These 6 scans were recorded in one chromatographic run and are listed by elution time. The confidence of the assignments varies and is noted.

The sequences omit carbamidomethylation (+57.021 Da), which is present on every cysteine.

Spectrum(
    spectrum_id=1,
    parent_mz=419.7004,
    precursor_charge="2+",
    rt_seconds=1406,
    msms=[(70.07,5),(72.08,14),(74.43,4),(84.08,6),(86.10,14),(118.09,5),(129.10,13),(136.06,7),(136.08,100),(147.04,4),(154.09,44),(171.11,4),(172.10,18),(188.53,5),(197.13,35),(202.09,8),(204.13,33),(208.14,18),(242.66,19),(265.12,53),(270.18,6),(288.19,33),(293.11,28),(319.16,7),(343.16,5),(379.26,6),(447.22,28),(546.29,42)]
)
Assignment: YEVGADGK
ID confidence: 99%
Competing matches: nothing close
Calculated mass: 837.3868 Da
Backbone bonds with an ion: 4 of 7
Order not fixed by the main ion series: Y1-E2, G4-A5, G7-K8
Fragment ions: 136.08 is imm(Y); 265.12 is a2; 546.29 is y6; 204.13 is y2; 447.22 is y5; 293.11 is b2; 72.08 is imm(V); 129.10 is y1-H2O; 319.16 is y3; 84.08 is imm(K-NH3); 343.16 is int VGAD

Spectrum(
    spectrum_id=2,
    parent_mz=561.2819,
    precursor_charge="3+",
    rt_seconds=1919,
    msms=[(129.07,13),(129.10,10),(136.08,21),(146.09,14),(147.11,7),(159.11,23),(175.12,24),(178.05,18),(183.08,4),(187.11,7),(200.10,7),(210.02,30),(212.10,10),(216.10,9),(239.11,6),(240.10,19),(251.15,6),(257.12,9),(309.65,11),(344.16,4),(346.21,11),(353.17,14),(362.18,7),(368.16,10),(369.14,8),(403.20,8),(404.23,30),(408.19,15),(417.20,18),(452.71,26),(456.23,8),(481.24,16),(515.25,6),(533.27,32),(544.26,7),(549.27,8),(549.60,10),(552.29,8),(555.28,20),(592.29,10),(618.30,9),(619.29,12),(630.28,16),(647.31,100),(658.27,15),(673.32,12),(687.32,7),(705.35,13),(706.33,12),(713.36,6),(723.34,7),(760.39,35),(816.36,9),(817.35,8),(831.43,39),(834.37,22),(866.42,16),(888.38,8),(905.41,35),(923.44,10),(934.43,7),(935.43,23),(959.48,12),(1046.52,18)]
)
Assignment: QQEIHSQALNETQR
ID confidence: 99%
Competing matches: nothing close
Calculated mass: 1680.8180 Da
Backbone bonds with an ion: 10 of 13
Order not fixed by the main ion series: E3-I4, T12-Q13
Fragment ions: 647.31 is y5; 831.43 is y7; 905.41 is b8-NH3; 760.39 is y6; 533.27 is y4; 404.23 is y3; 452.71 is b8-H2O++; 175.12 is y1; 834.37 is b7-NH3; 555.28 is precursor-H2O+++; 240.10 is b2-NH3; 1046.52 is y9; 417.20 is b7-H2O++; 481.24 is b4-H2O; 630.28 is y5-NH3; 353.17 is b6-H2O++; 959.48 is y8; 619.29 is b5-NH3; 309.65 is b5-H2O++; 368.16 is b3-H2O; 592.29 is y10++; 618.30 is b5-H2O; 257.12 is b2; 216.10 is int SQ; 369.14 is b3-NH3; 200.10 is int QA; 723.34 is b6; 362.18 is b6++; 239.11 is b2-H2O; 515.25 is y4-H2O; 713.36 is y12++; 251.15 is int IH

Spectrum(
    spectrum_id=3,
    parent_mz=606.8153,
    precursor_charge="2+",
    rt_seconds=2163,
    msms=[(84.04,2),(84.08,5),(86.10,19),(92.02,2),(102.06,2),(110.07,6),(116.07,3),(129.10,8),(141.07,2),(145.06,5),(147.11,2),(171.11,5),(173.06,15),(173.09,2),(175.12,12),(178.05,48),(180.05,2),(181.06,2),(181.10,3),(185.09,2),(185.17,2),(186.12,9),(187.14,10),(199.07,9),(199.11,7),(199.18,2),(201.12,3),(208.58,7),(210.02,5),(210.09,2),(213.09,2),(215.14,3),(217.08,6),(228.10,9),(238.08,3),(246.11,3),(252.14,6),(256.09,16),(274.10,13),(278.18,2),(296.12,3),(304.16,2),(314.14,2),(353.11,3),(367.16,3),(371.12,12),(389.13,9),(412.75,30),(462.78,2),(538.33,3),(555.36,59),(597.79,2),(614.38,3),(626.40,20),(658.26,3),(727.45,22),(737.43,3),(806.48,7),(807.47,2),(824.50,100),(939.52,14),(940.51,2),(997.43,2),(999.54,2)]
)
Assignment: DGTDPTAPGLIR
ID confidence: 99%
Competing matches: nothing close
Calculated mass: 1211.6146 Da
Backbone bonds with an ion: 7 of 11
Order not fixed by the main ion series: D1-G2, P8-I11
Fragment ions: 824.50 is y8; 555.36 is y5; 412.75 is y8++; 727.45 is y7; 626.40 is y6; 86.10 is imm(L/I); 256.09 is b3-H2O; 173.06 is b2; 939.52 is y9; 274.10 is b3; 175.12 is y1; 371.12 is b4-H2O; 389.13 is b4; 199.07 is int TD-H2O; 806.48 is y8-H2O; 199.11 is int PT; 217.08 is int TD; 145.06 is a2; 171.11 is int GL; 658.26 is b7; 296.12 is int TDP-H2O; 246.11 is a3; 538.33 is y5-NH3; 181.10 is int PT-H2O; 185.09 is int DP-CO; 807.47 is y8-NH3; 173.09 is int TA; 213.09 is int DP; 314.14 is int TDP

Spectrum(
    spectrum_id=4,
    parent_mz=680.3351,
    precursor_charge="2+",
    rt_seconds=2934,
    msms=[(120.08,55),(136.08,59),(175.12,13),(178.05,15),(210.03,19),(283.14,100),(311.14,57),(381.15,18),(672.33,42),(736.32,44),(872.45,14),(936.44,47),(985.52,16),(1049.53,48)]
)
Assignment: FYLSLGDELM(+15.99)R
ID confidence: 90%
Competing matches: nothing close
Calculated mass: 1358.6540 Da
Backbone bonds with an ion: 4 of 10
Order not fixed by the main ion series: F1-Y2, S4-L5, G6-M10
Fragment ions: 283.14 is a2; 136.08 is imm(Y); 311.14 is b2; 120.08 is imm(F); 1049.53 is y9; 936.44 is y8; 736.32 is y6; 672.33 is y6-CH4SO; 872.45 is y8-CH4SO; 175.12 is y1

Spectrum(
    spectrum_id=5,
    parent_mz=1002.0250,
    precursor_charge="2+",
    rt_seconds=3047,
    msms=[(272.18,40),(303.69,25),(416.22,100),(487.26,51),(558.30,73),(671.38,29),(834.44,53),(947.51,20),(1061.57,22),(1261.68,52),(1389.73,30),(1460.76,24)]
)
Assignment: WIDQAQSLNLYIAAPSGR
ID confidence: 99%
Competing matches: nothing close
Calculated mass: 2002.0272 Da
Backbone bonds with an ion: 10 of 17
Order not fixed by the main ion series: W1-Q4, S7-L8, P15-R18
Fragment ions: 416.22 is y4; 558.30 is y6; 834.44 is y8; 1261.68 is y12; 487.26 is y5; 272.18 is a2; 1389.73 is y13; 671.38 is y7; 1460.76 is y14; 1061.57 is y10; 947.51 is y9

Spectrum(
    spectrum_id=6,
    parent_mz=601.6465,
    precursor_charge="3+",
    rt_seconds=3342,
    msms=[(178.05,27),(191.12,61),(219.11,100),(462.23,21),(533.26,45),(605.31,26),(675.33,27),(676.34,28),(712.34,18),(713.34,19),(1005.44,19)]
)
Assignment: AFVPASLLDDVAAAASER
ID confidence: 60%
Competing matches: nothing close
Fragment ions: 219.11 is b2; 191.12 is a2; 533.26 is y5; 675.33 is y7; 462.23 is y4

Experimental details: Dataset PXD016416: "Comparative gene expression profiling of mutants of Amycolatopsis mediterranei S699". Source species: Amycolatopsis mediterranei S699. Recorded for this sample: material: cells. Cleaved with trypsin. The measurements were made on Q Exactive.